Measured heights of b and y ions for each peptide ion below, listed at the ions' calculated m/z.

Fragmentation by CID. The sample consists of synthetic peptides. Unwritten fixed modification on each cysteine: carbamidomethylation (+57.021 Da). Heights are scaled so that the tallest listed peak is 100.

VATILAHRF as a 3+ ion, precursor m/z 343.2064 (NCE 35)
166.086	2	y1
171.113	14	b2
265.645	1	y4 2+
322.187	3	y2
378.729	4	y6 2+
429.253	100	y7 2+
431.767	1	b8 2+
459.246	2	y3
464.772	43	y8 2+
530.283	2	y4
643.367	3	y5

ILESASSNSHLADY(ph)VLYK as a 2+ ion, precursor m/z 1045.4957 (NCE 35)
310.176	14	y2
356.218	5	b3
423.260	24	y3
443.250	3	b4
513.746	3	b10 2+
514.287	8	b5
522.329	12	y4
570.288	1	b11 2+
601.319	5	b6
644.802	2	y10 2+
663.320	8	b13 2+
688.351	5	b7
701.824	4	y11 2+
745.340	9	y12 2+
765.358	100	y5
784.835	38	b14 2+
788.856	35	y13 2+
802.394	12	b8
824.374	31	y14 2+
834.369	28	b15 2+
867.890	59	y15 2+
880.385	32	y6
889.426	12	b9
890.911	9	b16 2+
932.412	41	y16 2+
951.422	78	y7
972.443	20	b17 2+
988.954	27	y17 2+
1026.485	31	b10
1064.506	42	y8
1139.569	54	b11
1201.565	39	y9
1210.606	28	b12
1288.597	40	y10
1325.633	79	b13
1402.640	25	y11
1489.672	30	y12
1568.663	17	b14
1576.704	32	y13
1647.741	8	y14
1667.731	34	b15
1734.773	2	y15
1780.815	49	b16
1863.816	3	y16
1943.879	8	b17

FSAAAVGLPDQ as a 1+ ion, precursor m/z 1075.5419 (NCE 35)
359.156	18	y3
448.219	1	b5
472.240	6	y4
529.262	22	y5
547.287	12	b6
604.309	5	b7
628.330	17	y6
699.367	93	y7
717.393	100	b8
770.404	3	y8
814.446	2	b9
841.441	3	y9
929.473	12	b10

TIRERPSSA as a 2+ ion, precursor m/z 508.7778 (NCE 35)
177.087	6	y2
215.139	5	b2
264.119	2	y3
328.696	22	b5 2+
361.172	23	y4
371.240	12	b3
377.222	1	b6 2+
401.712	10	y7 2+
420.738	8	b7 2+
458.254	7	y8 2+
464.254	25	b8 2+
500.283	100	b4
517.273	25	y5
646.315	25	y6
656.384	18	b5
802.417	2	y7

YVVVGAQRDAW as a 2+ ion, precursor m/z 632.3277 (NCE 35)
205.097	13	y1
263.139	32	b2
276.134	4	y2
338.164	1	y5 2+
362.207	39	b3
391.161	5	y3
402.193	1	y7 2+
451.728	5	y8 2+
461.276	23	b4
494.764	10	b9 2+
501.262	31	y9 2+
518.297	9	b5
530.283	32	b10 2+
547.262	15	y4
550.796	3	y10 2+
589.334	16	b6
675.321	18	y5
717.393	7	b7
746.358	19	y6
803.379	100	y7
873.494	11	b8
902.448	56	y8
988.521	14	b9
1001.516	40	y9
1059.558	67	b10

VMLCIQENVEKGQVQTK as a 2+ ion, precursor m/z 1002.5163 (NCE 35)
344.200	7	b3
376.219	21	y3
459.256	2	y8 2+
475.287	30	y4
504.231	21	b4
565.812	3	y10 2+
603.346	10	y5
617.315	15	b5
630.333	4	y11 2+
660.367	94	y6
672.836	2	b11 2+
694.362	4	y12 2+
701.347	3	b12 2+
745.374	13	b6
750.904	20	y13 2+
765.376	7	b13 2+
788.462	82	y7
814.910	6	b14 2+
830.920	46	y14 2+
874.416	23	b7
878.940	15	b15 2+
887.462	100	y15 2+
917.505	70	y8
929.464	16	b16 2+
952.982	21	y16 2+
988.459	13	b8
1016.573	20	y9
1087.527	47	b9
1130.616	90	y10
1216.570	20	b10
1259.659	72	y11
1344.665	12	b11
1387.718	67	y12
1401.687	15	b12
1500.802	30	y13
1529.745	46	b13
1628.813	52	b14
1660.832	11	y14
1756.872	15	b15
1773.916	2	y15
1857.920	5	b16

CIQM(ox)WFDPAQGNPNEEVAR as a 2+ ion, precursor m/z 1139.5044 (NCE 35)
345.224	2	y3
402.181	3	b3
474.267	4	y4
549.216	6	b4
603.310	4	y5
717.353	3	y6
735.295	10	b5
814.405	58	y7
865.400	6	y15 2+
882.364	18	b6
928.448	10	y8
938.918	3	y16 2+
985.470	49	y9
997.391	46	b7
1002.947	14	y17 2+
1059.489	1	y18 2+
1113.528	18	y10
1165.480	11	b9
1184.565	2	y11
1281.618	100	y12
1293.539	23	b10
1350.561	6	b11
1396.645	43	y13
1464.604	24	b12
1543.714	14	y14
1675.699	2	b14
1729.793	7	y15
1804.742	2	b15
1876.828	3	y16
1933.784	2	b16

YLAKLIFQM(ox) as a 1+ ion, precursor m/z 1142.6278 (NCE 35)
348.192	2	b3
441.180	5	y3
476.287	11	b4
554.264	3	y4
589.371	39	b5
667.348	8	y5
702.455	99	b6
795.443	17	y6
849.523	90	b7
866.480	20	y7
977.582	100	b8
979.565	1	y8